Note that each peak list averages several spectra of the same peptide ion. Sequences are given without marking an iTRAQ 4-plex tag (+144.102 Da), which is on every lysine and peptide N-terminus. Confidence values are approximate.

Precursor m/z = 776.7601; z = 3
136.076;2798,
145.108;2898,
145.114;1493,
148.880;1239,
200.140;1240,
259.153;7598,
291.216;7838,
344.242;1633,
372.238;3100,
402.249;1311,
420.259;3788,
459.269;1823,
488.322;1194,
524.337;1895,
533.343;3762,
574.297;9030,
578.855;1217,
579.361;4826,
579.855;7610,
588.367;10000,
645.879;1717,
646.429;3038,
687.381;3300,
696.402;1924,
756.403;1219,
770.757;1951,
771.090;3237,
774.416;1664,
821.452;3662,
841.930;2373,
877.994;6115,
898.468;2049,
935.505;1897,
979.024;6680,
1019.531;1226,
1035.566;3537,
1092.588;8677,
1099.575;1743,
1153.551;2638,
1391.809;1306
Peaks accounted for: 291.216: y_1 | 420.259: y_2 | 533.343: y_3 | 646.429: y_4 | 524.337: y_6^2+ | 588.367: y_7^2+ | 645.879: y_8^2+ | 1391.809: y_9 | 696.402: y_9^2+ | 821.452: y_11^2+ | 877.994: y_12^2+ | 935.505: y_13^2+ | 979.024: y_14^2+ | 1035.566: y_15^2+ | 259.153: b_1 | 372.238: b_2 | 459.269: b_3 | 574.297: b_4 | 687.381: b_5 | 774.416: b_6 | 1153.551: b_9 | 841.930: b_12^2+ | 898.468: b_13^2+ | 1019.531: b_15^2+ | 402.249: y_2-H2O | 579.361: y_7-H2O^2+ | 579.855: y_7-NH3^2+ | 756.403: b_6-H2O | 344.242: a_2 | 770.757: precursor-H2O^3+ | 771.090: precursor-NH3^3+ | 136.076: imm. Y | 145.108: intact tag
Proposed peptides: {"NISDLSYTDQKEILEK": "99%"}
Mods: only the fixed ones; Chemical formula: C94[13C]9H170N23[15N]3O34; Calculated monoisotopic mass: 2327.2586 Da; Matched intensity: 88%; Order taken from the database: K11-E12

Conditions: The sample was sourced from Plasmodium falciparum. The data were collected using HCD fragmentation.